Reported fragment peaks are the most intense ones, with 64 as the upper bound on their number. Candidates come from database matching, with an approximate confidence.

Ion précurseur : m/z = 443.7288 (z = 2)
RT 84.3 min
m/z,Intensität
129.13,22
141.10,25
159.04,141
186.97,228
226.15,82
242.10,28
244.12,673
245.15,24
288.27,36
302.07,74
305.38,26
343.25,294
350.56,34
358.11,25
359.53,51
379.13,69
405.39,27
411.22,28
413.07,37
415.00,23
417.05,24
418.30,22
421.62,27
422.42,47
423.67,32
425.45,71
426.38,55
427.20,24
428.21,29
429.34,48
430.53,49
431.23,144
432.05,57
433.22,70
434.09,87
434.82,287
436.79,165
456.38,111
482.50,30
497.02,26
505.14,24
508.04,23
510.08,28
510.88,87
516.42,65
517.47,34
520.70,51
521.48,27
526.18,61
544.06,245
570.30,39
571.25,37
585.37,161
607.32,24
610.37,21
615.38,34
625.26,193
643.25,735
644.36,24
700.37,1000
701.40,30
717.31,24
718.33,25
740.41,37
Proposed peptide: DADEIVPK
Probability correct: 99%
PTMs: none
Formula: C38H63N9O15
Calculated mass: 885.4444 Da
Precursor mass error: -1.5 ppm
Matched intensity: 73%
Bonds covered: 6 of 7
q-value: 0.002
Measured neutral mass: 885.443 Da
Residues the ladder does not order: D1-A2
What each peak is:
129.13 → y(1)-H2O
159.04 → a(2)
186.97 → b(2)
226.15 → y(2)-H2O
244.12 → y(2)
302.07 → b(3)
343.25 → y(3)
413.07 → b(4)-H2O
431.23 → b(4)
432.05 → b(4) 13C
434.82 → parent-H2O^2+
456.38 → y(4)
526.18 → b(5)-H2O
544.06 → b(5)
585.37 → y(5)
625.26 → b(6)-H2O
643.25 → b(6)
644.36 → b(6) 13C
700.37 → y(6)
701.40 → y(6) 13C
740.41 → b(7)

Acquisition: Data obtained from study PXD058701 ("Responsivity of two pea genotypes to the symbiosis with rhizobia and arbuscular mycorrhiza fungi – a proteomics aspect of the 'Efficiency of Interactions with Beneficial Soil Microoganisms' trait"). Source organism: Lathyrus oleraceus. The study compares root proteome responses of a highly symbiotically responsive pea genotype (k-8274) and a low-responsive genotype (k-3358) grown in non-sterile soil. Plants were left uninoculated, given mineral nitrogen, inoculated with rhizobia, or co-inoculated with rhizobia and arbuscular mycorrhizal fungi, and roots were harvested after four weeks. This deposit holds only a subset of runs (control and rhizobia plus AMF). Protease: trypsin. Acquisition details: instrument LTQ Orbitrap, fragmentation CID. Fragment masses are of low resolution, good to about 0.5 m/z.